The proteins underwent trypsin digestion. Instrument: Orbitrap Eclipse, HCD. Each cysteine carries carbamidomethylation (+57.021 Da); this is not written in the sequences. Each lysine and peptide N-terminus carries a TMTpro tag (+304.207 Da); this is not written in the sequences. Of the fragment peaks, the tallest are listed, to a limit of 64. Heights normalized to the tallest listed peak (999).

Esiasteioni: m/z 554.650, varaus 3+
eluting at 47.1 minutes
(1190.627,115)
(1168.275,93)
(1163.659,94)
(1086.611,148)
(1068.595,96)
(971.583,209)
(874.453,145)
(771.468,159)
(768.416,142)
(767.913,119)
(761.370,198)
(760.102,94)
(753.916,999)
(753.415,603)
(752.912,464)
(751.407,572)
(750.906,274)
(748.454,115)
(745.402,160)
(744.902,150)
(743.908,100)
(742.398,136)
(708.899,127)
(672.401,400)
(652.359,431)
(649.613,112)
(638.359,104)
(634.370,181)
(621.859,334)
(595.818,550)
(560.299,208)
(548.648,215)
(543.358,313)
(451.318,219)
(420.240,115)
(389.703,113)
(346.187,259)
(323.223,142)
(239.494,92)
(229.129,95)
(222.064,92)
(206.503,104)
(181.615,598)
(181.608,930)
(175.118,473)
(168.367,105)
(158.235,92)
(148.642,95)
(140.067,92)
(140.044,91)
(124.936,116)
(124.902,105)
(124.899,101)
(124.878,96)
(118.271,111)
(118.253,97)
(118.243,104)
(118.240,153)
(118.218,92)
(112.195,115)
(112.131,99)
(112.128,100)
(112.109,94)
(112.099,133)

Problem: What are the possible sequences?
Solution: DRDSLVEALLAR
Confidence in the match: highly likely, 90%

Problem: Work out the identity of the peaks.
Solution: b8 2+ = 595.82 | y1 = 175.12 | b9 2+ = 652.36 | y6 = 672.40 | y11 2+ = 621.86 | y5 = 543.36 | b3 2+ = 346.19 | parent-H2O 3+ = 548.65 | y9 = 971.58 | b7 2+ = 560.30 | b4-NH3 = 761.37 | y7 = 771.47 | y10 = 1086.61 | b5-NH3 = 874.45 | b10 2+ = 708.90 | b1 = 420.24 | b8 = 1190.63 | b4 2+ = 389.70 | y10-H2O = 1068.60 | y2-NH3 = 229.13

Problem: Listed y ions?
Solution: y1, y5, y6, y7, y9, y10 and y11.